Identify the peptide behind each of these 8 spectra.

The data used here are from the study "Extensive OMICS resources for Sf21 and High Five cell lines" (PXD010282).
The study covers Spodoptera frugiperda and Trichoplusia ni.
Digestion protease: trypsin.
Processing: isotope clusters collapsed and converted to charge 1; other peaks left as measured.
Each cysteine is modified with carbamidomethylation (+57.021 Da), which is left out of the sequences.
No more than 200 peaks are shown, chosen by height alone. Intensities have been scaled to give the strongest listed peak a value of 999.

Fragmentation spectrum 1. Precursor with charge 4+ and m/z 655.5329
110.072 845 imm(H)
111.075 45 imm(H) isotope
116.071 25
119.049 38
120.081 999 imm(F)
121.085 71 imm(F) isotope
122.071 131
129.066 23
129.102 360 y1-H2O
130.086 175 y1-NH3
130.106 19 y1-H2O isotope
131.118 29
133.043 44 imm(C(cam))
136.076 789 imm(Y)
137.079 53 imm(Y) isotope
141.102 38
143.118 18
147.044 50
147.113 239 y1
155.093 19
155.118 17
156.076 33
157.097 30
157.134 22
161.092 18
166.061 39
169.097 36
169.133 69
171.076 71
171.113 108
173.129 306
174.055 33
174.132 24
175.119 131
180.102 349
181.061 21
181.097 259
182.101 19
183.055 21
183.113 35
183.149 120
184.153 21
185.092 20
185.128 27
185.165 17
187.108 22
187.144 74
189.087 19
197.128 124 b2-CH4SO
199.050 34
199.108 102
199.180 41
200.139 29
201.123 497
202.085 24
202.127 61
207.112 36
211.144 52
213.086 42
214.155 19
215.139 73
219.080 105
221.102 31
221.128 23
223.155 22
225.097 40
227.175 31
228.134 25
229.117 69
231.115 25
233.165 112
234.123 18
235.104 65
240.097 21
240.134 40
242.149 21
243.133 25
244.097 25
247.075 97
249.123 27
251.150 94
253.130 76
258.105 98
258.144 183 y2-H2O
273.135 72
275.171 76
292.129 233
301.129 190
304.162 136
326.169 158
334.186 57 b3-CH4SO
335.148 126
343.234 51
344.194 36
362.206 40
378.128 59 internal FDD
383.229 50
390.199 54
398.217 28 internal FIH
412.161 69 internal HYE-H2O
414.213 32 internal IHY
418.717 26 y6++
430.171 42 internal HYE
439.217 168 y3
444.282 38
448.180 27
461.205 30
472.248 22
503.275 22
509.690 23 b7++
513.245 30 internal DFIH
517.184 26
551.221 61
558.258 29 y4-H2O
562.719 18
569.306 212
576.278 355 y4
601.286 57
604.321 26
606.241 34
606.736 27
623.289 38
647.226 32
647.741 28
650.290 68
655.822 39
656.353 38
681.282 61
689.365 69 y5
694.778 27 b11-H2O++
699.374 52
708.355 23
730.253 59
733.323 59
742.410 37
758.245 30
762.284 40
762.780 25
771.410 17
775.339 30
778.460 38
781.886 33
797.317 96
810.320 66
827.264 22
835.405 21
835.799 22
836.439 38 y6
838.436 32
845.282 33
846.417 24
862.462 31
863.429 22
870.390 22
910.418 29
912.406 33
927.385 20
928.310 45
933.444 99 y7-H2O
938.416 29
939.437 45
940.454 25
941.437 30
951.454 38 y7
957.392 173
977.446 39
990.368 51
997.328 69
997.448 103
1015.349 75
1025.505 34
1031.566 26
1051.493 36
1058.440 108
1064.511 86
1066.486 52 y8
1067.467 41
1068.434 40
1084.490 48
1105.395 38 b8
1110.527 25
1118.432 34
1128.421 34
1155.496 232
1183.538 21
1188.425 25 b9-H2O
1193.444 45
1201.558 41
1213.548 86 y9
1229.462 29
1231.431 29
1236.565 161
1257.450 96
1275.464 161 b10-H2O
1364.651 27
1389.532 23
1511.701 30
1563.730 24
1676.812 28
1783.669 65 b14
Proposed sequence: IM[Oxidation]HCYCHSTSIFDDFIHYEK, probability 90%
Precursor error: -0.1 ppm

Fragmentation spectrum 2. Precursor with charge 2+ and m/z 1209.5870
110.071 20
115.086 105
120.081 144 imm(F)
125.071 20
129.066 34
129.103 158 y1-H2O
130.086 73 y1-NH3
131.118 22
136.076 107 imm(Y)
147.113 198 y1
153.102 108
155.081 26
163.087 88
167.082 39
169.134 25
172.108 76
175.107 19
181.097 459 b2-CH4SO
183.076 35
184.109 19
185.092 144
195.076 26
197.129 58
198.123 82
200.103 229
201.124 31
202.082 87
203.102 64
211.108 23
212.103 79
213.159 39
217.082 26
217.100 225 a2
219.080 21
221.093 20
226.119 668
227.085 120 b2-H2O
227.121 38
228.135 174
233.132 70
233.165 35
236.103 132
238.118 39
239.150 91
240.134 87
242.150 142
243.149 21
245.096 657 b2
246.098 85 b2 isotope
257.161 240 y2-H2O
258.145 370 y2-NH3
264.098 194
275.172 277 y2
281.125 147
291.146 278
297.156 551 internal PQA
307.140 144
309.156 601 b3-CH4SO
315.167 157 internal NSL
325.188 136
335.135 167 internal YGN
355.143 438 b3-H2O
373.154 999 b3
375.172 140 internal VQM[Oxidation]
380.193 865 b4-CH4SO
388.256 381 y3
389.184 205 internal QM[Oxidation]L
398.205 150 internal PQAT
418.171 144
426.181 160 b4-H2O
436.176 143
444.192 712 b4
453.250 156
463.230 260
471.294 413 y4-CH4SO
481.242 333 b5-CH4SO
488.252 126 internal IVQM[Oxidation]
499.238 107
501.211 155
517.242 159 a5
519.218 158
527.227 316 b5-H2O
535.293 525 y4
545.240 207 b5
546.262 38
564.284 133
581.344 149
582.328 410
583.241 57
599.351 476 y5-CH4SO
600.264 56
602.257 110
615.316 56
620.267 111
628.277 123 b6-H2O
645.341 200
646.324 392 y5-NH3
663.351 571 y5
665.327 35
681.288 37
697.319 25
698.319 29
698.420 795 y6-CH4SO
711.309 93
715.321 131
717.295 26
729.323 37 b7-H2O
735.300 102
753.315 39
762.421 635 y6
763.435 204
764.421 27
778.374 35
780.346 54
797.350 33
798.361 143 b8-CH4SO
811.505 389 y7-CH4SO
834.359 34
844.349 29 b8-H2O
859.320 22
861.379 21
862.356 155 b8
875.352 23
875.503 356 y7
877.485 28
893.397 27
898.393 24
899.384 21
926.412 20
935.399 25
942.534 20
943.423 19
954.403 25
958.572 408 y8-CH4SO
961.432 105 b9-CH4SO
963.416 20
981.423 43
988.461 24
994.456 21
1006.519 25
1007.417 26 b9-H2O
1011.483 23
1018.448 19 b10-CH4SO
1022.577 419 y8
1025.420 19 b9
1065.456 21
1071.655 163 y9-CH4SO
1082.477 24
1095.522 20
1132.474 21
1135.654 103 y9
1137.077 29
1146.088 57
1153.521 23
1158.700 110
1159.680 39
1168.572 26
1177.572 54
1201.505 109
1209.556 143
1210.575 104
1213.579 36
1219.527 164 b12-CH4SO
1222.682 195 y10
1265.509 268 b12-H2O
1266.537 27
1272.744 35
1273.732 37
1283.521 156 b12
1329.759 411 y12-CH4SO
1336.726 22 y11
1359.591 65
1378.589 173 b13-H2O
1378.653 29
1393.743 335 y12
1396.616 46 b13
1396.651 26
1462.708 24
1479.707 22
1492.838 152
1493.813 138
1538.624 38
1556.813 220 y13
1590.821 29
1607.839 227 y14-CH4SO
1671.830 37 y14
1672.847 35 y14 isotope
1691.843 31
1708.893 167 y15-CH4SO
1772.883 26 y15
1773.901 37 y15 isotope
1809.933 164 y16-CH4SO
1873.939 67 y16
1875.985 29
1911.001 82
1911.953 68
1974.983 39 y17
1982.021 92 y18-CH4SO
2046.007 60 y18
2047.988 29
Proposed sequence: M[Oxidation]PQATTTDYGNSLFIVQM[Oxidation]LQK, probability 99%
Precursor error: -0.5 ppm

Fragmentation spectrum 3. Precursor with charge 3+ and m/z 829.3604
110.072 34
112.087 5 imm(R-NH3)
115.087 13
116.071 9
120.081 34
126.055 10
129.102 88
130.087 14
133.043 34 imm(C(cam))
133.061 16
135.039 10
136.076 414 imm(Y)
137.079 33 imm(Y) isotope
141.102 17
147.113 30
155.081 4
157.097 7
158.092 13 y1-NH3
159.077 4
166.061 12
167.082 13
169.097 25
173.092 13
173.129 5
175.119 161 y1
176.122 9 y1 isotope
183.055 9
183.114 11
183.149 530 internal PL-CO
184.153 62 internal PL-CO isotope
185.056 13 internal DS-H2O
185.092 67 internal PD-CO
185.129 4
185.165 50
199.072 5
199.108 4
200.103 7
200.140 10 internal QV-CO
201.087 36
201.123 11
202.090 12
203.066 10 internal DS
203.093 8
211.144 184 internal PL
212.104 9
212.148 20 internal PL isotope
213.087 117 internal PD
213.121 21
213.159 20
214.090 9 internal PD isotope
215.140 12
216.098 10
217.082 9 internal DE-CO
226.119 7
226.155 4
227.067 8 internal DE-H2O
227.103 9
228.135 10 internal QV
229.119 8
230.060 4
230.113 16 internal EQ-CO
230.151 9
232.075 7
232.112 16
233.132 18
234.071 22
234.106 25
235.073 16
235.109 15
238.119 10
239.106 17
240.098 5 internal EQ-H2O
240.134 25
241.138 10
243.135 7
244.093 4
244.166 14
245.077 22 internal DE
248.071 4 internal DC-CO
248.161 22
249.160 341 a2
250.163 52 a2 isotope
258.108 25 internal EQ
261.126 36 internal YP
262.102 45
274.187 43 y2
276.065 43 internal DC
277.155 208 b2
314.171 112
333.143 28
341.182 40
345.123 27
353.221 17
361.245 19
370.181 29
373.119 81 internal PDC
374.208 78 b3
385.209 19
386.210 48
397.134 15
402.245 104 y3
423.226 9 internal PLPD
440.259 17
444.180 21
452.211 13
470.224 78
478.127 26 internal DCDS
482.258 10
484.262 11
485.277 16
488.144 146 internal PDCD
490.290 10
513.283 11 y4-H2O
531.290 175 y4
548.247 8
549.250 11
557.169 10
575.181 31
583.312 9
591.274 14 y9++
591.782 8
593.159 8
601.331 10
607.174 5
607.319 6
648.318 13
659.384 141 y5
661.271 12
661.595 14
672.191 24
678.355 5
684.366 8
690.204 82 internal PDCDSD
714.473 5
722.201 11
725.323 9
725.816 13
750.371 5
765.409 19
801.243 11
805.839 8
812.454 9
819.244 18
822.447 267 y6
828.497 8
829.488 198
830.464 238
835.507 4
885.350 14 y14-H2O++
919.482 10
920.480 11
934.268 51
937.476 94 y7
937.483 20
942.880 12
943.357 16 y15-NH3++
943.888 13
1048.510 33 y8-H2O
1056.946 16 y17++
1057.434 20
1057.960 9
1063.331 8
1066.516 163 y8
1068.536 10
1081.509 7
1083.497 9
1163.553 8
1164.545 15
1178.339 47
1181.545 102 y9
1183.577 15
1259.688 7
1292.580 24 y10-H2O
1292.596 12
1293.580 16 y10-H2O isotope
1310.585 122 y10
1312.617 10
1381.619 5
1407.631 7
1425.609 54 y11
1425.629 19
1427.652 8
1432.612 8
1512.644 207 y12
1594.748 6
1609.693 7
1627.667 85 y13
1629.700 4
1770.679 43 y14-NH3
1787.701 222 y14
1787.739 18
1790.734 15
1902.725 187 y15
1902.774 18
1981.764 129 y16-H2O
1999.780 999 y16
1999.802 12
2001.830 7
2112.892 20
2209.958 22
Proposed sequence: IYPLPDCDSDEDEDYKEQVR, probability 99%
Precursor error: +0.1 ppm

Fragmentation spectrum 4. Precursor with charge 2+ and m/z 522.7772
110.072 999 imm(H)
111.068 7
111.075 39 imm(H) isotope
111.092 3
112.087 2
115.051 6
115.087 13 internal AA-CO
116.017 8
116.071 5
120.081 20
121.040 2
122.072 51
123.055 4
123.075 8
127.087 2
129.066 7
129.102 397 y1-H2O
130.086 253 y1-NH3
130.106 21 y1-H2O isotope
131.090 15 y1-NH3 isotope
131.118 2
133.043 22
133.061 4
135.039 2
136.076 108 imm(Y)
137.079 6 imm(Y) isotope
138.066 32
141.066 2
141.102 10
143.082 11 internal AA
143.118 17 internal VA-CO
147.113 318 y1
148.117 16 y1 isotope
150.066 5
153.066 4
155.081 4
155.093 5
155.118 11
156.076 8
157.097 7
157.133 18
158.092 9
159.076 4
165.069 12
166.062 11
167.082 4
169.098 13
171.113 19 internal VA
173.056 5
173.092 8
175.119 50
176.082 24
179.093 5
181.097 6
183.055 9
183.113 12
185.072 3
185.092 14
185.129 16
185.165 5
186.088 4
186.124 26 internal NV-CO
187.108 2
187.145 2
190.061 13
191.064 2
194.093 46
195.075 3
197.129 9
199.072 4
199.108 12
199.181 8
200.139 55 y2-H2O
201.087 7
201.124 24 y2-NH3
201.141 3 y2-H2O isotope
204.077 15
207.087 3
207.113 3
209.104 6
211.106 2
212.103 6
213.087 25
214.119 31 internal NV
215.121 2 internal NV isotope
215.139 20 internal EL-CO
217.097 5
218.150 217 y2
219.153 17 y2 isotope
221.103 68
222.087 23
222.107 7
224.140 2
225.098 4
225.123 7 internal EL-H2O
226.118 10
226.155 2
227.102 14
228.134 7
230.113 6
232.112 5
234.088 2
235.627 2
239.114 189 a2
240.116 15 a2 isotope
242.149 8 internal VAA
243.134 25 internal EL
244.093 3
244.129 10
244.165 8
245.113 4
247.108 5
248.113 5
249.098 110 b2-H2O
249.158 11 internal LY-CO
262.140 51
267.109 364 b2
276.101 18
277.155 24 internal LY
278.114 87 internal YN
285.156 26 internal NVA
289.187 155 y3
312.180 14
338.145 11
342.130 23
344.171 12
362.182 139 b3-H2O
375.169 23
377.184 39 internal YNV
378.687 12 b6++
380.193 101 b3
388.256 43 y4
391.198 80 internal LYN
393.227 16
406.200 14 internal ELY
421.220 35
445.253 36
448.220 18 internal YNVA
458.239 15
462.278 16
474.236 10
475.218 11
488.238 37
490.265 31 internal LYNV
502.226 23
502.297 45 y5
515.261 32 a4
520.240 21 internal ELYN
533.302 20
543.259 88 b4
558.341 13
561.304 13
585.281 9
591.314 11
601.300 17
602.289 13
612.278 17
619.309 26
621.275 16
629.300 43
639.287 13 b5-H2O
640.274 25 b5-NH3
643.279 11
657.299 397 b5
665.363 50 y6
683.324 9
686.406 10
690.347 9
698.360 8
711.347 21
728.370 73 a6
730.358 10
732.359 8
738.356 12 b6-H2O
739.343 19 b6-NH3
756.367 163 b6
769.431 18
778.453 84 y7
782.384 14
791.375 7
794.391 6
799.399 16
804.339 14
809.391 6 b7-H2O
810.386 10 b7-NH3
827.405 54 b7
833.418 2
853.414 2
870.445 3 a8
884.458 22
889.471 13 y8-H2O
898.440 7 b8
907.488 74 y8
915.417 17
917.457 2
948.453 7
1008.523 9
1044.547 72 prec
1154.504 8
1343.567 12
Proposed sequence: HELYNVAAK, probability 99%
Precursor error: -0.1 ppm

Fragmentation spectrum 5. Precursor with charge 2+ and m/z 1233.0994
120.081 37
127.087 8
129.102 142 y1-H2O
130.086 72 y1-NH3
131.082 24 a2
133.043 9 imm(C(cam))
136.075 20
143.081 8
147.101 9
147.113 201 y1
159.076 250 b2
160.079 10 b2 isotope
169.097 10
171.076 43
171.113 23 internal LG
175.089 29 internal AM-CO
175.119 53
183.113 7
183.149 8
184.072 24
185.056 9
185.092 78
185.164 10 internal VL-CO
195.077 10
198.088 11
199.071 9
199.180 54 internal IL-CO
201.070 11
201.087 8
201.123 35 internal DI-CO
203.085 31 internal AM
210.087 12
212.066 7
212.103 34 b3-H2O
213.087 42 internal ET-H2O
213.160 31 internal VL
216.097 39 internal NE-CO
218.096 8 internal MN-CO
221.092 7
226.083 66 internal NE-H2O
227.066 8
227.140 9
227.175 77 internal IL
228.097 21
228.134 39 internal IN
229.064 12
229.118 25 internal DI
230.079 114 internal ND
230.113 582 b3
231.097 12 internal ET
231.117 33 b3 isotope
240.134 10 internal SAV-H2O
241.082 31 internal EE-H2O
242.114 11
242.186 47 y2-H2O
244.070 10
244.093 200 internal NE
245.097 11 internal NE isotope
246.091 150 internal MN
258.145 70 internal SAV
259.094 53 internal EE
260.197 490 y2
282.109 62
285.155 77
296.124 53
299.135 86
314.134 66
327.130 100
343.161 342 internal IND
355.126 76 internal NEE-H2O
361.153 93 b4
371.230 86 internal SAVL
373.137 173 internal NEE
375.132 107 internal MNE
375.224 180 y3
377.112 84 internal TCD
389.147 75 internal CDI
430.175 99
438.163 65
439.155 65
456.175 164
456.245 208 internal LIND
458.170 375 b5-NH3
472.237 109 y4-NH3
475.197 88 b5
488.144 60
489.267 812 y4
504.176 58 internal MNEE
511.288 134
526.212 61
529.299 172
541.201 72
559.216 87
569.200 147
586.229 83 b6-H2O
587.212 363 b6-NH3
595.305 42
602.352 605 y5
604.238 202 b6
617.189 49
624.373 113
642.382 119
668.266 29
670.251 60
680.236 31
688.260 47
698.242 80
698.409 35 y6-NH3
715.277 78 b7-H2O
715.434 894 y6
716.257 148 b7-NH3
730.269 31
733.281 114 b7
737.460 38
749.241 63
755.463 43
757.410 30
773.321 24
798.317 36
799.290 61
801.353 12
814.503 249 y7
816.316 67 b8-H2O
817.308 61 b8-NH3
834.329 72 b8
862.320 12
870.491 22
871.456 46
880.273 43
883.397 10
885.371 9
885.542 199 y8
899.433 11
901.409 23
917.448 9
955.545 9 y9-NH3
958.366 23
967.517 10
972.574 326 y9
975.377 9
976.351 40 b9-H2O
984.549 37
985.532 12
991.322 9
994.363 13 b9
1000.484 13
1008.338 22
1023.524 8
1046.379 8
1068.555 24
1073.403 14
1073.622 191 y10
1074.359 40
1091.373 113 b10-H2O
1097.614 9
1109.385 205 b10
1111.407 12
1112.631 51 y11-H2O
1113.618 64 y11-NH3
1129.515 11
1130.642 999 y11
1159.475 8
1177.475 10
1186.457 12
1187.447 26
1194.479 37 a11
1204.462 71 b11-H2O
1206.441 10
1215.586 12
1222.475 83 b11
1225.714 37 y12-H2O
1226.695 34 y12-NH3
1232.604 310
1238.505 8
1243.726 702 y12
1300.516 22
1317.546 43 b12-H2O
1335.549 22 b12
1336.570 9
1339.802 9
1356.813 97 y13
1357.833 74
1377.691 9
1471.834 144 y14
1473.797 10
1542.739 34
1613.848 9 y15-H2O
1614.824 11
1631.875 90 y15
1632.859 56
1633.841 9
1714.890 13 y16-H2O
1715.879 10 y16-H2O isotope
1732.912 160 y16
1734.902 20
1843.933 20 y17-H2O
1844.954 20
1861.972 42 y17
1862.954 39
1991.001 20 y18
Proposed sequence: TGAMNEETCDILGTSAVLINDLK, probability 99%
Precursor error: +0.7 ppm

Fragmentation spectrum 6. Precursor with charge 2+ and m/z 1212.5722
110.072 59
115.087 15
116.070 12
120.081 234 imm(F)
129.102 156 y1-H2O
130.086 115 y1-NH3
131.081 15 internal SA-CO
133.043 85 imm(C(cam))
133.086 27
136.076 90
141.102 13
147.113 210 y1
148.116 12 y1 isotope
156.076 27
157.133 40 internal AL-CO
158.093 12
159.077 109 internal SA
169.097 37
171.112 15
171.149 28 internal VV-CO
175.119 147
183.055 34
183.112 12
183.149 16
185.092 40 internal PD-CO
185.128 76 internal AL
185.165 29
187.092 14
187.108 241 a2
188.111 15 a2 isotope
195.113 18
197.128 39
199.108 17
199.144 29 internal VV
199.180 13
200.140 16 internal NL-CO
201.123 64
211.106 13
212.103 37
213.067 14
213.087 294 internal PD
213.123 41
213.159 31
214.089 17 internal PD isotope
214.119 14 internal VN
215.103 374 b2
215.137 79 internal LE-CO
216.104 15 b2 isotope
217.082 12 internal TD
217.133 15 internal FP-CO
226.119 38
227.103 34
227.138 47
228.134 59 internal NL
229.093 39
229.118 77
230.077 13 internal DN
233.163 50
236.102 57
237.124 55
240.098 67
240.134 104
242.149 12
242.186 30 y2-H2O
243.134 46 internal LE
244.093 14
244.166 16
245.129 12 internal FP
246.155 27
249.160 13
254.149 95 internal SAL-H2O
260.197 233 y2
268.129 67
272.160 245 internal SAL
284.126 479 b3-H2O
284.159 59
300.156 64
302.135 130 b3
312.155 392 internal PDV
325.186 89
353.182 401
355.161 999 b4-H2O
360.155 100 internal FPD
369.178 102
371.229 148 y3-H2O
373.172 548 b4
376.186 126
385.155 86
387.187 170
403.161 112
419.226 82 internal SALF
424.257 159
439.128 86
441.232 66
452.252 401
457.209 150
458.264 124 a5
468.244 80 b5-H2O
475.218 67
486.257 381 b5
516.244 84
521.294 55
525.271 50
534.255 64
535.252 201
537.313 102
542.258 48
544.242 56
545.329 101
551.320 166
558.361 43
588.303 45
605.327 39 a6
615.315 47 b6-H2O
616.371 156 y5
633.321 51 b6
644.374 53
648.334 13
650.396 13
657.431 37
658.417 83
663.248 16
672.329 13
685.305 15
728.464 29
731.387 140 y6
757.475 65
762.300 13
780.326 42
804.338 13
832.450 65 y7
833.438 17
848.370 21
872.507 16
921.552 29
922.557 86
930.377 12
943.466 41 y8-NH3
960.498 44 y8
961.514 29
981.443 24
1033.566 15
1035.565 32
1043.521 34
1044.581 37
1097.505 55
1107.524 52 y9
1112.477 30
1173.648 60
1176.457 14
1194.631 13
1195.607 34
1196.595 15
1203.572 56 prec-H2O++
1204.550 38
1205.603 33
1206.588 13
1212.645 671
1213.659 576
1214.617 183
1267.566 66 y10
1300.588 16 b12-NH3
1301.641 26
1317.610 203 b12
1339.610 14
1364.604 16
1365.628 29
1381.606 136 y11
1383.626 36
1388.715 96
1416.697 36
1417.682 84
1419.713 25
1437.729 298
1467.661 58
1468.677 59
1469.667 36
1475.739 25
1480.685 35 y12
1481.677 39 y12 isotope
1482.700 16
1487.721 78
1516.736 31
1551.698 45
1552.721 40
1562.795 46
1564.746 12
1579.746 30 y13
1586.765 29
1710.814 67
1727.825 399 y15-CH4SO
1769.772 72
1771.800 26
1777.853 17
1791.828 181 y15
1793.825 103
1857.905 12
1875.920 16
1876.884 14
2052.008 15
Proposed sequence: DVSALFPDVVNCM[Oxidation]QTDNLELK, probability 99%
Precursor error: -2.1 ppm

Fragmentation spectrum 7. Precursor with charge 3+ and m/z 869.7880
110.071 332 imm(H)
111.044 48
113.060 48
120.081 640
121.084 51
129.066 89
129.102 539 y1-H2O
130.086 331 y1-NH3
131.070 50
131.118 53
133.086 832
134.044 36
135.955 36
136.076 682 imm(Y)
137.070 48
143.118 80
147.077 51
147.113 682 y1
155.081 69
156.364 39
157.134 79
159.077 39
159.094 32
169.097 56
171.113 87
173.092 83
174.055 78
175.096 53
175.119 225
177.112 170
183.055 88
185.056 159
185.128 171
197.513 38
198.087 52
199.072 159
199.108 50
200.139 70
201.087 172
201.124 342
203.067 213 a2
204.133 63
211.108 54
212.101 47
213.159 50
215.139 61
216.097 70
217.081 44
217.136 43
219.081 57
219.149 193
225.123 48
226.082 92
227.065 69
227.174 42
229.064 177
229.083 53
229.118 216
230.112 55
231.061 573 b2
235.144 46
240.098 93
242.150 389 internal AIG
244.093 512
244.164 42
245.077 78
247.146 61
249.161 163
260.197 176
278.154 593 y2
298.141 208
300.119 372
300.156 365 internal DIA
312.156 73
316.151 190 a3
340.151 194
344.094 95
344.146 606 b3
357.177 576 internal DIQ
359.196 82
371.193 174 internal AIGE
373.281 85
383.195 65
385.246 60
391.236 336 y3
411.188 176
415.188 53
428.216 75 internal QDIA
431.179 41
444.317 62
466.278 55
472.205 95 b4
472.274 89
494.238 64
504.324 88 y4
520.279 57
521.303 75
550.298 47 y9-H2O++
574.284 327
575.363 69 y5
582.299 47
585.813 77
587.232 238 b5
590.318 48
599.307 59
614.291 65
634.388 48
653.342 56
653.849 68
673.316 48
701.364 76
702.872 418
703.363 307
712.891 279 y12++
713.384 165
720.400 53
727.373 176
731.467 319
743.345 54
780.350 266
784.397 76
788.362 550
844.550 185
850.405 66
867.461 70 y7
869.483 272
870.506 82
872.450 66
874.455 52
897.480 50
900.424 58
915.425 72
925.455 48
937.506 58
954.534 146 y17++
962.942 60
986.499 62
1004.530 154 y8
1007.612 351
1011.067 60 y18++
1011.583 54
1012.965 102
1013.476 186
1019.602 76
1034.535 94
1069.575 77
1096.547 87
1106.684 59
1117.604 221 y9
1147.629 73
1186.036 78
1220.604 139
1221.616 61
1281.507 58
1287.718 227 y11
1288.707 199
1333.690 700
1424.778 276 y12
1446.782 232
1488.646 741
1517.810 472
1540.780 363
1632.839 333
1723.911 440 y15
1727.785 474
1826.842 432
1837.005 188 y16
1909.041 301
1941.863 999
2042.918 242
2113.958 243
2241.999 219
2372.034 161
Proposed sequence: DDIQDIAIGEIHGILHEYAIIMK, probability 99%
Precursor error: +0.3 ppm

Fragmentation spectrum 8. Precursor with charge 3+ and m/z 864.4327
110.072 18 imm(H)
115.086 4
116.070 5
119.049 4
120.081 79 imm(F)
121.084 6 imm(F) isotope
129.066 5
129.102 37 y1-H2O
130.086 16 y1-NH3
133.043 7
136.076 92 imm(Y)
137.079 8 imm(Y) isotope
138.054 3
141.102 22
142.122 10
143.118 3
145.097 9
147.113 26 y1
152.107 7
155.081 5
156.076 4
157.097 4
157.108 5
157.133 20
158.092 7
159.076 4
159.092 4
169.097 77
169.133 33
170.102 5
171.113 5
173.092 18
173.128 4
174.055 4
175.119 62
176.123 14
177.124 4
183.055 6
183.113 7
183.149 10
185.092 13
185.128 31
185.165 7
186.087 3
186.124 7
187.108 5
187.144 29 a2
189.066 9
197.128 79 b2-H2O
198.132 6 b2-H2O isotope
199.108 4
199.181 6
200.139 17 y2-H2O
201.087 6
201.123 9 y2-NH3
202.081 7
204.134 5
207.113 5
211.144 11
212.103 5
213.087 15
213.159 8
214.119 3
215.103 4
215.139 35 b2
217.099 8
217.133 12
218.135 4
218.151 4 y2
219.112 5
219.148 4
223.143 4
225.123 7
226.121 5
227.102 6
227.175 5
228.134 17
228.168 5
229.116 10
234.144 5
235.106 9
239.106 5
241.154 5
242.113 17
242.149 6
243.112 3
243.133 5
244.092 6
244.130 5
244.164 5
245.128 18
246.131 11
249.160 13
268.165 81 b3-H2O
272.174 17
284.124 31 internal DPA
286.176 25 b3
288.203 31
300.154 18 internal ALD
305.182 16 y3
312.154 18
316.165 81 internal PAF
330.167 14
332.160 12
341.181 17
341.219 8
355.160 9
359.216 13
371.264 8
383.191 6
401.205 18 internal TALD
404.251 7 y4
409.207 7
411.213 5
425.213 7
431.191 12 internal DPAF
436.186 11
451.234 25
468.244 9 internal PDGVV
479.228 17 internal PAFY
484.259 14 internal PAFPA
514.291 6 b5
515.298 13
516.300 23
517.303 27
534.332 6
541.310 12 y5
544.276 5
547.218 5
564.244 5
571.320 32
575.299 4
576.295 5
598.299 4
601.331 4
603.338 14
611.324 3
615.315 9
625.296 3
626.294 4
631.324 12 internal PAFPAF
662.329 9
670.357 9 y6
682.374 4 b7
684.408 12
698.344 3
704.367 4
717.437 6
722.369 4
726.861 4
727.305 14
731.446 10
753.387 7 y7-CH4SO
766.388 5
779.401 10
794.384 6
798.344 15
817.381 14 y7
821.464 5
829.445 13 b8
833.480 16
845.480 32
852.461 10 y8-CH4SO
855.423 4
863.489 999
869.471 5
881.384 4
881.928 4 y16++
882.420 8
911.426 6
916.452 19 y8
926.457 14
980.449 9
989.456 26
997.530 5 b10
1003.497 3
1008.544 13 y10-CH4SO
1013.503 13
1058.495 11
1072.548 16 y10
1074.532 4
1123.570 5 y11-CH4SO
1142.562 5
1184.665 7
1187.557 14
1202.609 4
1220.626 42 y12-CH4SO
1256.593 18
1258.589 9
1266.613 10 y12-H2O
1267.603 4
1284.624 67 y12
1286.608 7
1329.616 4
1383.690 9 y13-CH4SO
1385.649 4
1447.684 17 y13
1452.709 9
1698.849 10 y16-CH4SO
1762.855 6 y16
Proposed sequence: LTALDPAFPAFYPDGVVM[Oxidation]EHVSAK, probability 99%
Precursor error: -0.6 ppm